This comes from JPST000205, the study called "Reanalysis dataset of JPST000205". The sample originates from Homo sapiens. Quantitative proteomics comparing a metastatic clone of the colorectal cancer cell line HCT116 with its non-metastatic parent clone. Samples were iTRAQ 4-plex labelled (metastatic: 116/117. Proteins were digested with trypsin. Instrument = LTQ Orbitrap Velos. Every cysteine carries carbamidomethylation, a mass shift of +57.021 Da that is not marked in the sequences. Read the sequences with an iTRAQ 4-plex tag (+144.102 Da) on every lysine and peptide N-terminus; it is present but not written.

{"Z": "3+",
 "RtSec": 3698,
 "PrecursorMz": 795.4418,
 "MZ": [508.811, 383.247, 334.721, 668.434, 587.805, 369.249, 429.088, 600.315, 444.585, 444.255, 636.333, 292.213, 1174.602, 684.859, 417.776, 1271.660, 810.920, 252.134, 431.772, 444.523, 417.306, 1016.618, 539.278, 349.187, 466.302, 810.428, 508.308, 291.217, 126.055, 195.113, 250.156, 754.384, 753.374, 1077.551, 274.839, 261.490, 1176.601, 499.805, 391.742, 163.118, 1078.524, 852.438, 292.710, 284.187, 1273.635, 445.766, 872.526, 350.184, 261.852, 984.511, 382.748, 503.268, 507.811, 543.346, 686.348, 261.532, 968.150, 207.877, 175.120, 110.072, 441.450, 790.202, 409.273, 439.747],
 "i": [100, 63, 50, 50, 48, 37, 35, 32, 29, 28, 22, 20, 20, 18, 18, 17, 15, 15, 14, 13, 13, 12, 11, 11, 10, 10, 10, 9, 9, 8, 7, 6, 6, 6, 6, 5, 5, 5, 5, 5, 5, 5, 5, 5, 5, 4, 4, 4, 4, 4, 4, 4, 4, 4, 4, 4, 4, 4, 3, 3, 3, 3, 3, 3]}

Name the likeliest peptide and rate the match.
* KPPGPPPGPPPPQVVQMYGR (99%)

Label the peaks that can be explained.
y1 (175.120) | y6 (753.374) | y7 (852.438) | y9 (1077.551) | y9^2+ (539.278) | y10 (1174.602) | y10^2+ (587.805) | y11 (1271.660) | y11^2+ (636.333) | y12^2+ (684.859) | y15^2+ (810.428) | y19^2+ (984.511) | b1 (417.306) | b4 (668.434) | b4^2+ (334.721) | b5^2+ (383.247) | b6^2+ (431.772) | b8 (1016.618) | b8^2+ (508.811) | b8-H2O^2+ (499.805) | internal-PP (195.113) | internal-PPG (252.134) | internal-PPGP (349.187) | internal-PGPPPG (503.268) | y15^2+ isotope (810.920)

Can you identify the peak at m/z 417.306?
Ion: b1. m/z: 417.306. Corresponds to the first residue (K), charge 1+.

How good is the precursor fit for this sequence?
Calc. m/z 795.4432, error -1.8 ppm.